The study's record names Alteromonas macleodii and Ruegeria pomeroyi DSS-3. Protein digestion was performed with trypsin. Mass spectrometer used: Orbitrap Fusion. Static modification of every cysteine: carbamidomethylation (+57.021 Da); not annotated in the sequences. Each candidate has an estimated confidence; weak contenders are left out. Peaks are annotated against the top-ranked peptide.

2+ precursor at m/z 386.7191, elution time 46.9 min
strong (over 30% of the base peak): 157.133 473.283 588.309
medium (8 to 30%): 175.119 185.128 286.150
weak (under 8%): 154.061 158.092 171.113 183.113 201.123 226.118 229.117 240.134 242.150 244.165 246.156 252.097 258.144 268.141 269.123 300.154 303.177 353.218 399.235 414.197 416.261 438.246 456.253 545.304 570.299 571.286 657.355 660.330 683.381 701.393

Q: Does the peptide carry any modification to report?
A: Nope.

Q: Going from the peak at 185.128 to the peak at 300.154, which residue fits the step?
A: With a residue mass of 115.027, aspartate (D) matches the gap of 115.026.

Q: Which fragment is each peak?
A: {"y1": 175.12, "y2": 303.18, "y3": 416.26, "y4": 473.28, "y5": 588.31, "y6": 701.39, "b2": 185.13, "b3": 300.15, "y1-NH3": 158.09, "y2-NH3": 286.15, "y3-NH3": 399.24, "y4-NH3": 456.25, "y5-H2O": 570.30, "y5-NH3": 571.29, "y6-H2O": 683.38, "a2": 157.13, "internal-GL": 171.11, "internal-LD-CO": 201.12, "internal-LD": 229.12, "internal-LQ": 242.15, "internal-DGLQ": 414.20}

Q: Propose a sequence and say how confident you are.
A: ALDGLQR - confident, 99%

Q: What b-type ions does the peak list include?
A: b2 and b3.